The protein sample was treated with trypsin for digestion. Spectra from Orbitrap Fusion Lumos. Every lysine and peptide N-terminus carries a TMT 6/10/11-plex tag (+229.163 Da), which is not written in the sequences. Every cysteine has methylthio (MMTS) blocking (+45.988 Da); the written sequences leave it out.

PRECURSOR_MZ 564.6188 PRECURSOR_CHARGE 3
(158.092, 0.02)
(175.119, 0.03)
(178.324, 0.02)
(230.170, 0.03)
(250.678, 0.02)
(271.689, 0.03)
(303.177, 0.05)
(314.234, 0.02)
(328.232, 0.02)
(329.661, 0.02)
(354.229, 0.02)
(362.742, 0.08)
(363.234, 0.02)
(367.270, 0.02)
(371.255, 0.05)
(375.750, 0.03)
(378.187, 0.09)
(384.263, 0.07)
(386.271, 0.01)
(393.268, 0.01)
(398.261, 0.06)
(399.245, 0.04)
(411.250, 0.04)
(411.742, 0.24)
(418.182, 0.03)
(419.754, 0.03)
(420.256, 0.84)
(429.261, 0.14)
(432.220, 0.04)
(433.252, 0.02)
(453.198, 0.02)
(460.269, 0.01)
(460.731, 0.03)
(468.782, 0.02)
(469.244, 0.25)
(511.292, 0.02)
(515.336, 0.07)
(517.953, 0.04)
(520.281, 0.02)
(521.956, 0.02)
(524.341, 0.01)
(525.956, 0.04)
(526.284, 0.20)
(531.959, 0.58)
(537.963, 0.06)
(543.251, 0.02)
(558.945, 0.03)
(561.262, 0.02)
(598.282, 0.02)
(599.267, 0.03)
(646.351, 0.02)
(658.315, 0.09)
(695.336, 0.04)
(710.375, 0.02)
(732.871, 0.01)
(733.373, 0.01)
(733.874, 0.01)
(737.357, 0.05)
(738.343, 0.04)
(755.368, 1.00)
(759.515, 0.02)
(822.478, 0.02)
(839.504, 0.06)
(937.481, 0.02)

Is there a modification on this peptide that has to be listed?
Yes. To be listed: phosphorylation on S4.

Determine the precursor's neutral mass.
It comes to 1690.835 Da, via (m/z − 1.00728) × 3.

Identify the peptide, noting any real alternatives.
RRLS(ph)DPPEEAGR, 0.99

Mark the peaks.
158.092 y1-NH3; 175.119 y1; 230.170 intact tag; 271.689 b2 2+; 303.177 y3; 328.232 b3 2+; 329.661 y6 2+; 362.742 b4-H3PO4 2+; 378.187 y7 2+; 386.271 b1; 420.256 b5-H3PO4 2+; 432.220 y4; 453.198 int. PPEE; 460.731 b5-NH3 2+; 468.782 b6-H3PO4 2+; 469.244 b5 2+; 531.959 parent-H3PO4 3+; 543.251 y5-H2O; 558.945 parent-NH3 3+; 561.262 y5; 646.351 b9-H3PO4 2+; 658.315 y6; 695.336 b9 2+; 710.375 b11-H3PO4 2+; 737.357 y7-H2O; 738.343 y7-NH3; 755.368 y7; 839.504 b5-H3PO4; 937.481 b5

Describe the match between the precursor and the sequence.
The calculated m/z equals 564.6191; accordingly, the error equals -0.5 ppm.

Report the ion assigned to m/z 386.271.
The signal at m/z 386.271 is annotated b1: the first residue (R), charge 1+.

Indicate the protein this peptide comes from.
COX assembly mitochondrial protein 2 homolog (Cmc2, Q8K199), residues 68 to 79.

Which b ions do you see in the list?
b1, b2, b3, b5 and b9.